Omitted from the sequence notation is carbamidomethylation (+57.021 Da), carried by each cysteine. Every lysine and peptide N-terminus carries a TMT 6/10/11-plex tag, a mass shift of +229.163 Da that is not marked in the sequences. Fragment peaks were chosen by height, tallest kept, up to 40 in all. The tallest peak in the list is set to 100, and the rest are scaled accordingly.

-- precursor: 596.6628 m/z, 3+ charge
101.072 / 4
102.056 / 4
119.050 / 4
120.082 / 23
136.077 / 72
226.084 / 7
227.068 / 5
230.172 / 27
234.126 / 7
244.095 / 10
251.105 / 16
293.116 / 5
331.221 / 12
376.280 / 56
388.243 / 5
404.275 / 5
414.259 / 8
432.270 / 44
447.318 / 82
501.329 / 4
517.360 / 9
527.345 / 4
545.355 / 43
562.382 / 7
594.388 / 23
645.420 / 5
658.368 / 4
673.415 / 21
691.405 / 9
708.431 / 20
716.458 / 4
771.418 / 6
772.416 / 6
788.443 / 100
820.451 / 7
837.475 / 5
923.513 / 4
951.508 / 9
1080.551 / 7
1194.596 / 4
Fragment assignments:
376.280: y1 +K
447.318: y2 +A
594.388: y3 +F
708.431: y4 +N
837.475: y5 +E
331.221: b1 +T
432.270: b2 +T
545.355: b3 +L
673.415: b4 +Q
788.443: b5 +D
951.508: b6 +Y
1080.551: b7 +E
1194.596: b8 +N
691.405: y4-NH3
820.451: y5-NH3
414.259: b2-H2O
527.345: b3-H2O
771.418: b5-NH3
404.275: a2
517.360: a3
645.420: a4
923.513: a6
244.095: internal QD
293.116: internal YE
101.072: imm Q
102.056: imm E
120.082: imm F
136.077: imm Y
230.172: whole tag
Interpretation: TTLQDYENFAK
Reliability: very high, 99%
Other candidates: none found
Modifications: only the fixed ones | Elemental formula: C75[13C]8H128N16[15N]2O25 | Calculated mass: 1786.9507 Da | Precursor mass error: +8.9 ppm | Intensity explained: 90% | Bond coverage: 10 of 10 | Source protein: Glycine betaine methyltransferase (mtgB, Q24SP7) | Protein positions: 112-122 | Organism: Desulfitobacterium hafniense | Precursor neutral mass: 1786.967 Da

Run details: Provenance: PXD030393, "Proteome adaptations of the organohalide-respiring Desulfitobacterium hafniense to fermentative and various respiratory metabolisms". Origin (species): Desulfitobacterium hafniense DCB-2. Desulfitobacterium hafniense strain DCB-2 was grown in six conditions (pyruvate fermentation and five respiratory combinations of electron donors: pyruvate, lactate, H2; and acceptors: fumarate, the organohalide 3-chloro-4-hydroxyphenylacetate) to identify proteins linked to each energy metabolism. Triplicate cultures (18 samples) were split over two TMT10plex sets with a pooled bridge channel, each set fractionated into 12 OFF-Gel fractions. Sample details: strain: DCB-2; material: cells; extract: OFF-Gel peptide fraction; fraction: 02. Proteins were cut into peptides with trypsin. Setup: Orbitrap Fusion Lumos, HCD.